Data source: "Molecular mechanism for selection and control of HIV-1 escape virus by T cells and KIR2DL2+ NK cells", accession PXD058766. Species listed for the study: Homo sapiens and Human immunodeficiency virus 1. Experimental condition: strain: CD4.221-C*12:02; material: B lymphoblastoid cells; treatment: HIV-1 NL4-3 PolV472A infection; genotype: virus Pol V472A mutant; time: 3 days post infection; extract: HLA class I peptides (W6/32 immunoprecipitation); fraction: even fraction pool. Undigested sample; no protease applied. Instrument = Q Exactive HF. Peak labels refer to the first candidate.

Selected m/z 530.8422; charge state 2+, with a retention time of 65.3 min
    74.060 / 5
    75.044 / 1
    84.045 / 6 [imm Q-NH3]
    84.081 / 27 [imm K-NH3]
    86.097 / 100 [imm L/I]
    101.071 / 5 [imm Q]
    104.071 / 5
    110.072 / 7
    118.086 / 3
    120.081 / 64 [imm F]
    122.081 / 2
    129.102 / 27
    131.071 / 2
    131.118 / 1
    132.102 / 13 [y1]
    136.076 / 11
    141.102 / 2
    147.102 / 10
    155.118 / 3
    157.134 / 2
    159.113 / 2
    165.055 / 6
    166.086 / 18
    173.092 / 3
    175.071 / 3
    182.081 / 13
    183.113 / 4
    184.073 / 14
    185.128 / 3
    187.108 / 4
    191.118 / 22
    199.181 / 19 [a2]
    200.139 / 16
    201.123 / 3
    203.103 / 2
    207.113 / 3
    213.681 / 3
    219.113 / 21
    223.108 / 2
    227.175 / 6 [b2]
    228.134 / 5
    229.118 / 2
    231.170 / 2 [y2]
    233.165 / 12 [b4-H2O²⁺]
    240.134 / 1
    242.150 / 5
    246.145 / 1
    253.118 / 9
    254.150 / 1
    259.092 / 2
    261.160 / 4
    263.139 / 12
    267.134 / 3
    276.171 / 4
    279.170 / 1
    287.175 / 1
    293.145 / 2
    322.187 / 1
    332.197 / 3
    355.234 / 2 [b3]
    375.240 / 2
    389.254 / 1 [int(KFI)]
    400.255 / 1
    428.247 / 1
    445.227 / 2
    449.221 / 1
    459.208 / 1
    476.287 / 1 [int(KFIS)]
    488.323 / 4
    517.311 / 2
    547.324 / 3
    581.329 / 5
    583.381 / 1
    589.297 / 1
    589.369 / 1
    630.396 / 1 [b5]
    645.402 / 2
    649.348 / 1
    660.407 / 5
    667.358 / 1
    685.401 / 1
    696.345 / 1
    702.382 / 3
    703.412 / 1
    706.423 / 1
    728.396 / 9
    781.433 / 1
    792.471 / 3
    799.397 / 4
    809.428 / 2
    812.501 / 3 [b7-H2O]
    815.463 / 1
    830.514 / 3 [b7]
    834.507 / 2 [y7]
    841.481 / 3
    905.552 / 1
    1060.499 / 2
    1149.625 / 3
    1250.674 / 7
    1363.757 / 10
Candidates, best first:
#1 LIQKFISVL 0.90
Formula: C52H89N11O12
Explained intensity: 42%
Bond coverage: 5 of 8
Protein: RNA helicase aquarius (AQR, O60306)
Protein positions: 225-233
Species: Homo sapiens
Precursor neutral mass: 1059.670 Da
Residues the ladder does not order: K4-F5, I6-S7
Likely also present: NILTDELFKRTIQ (3+), giving 228.134 is b2; 517.311 is y4; 645.402 is y5; 792.471 is y6; 905.552 is y7; 1149.625 is y9; 1250.674 is y10; 1363.757 is y11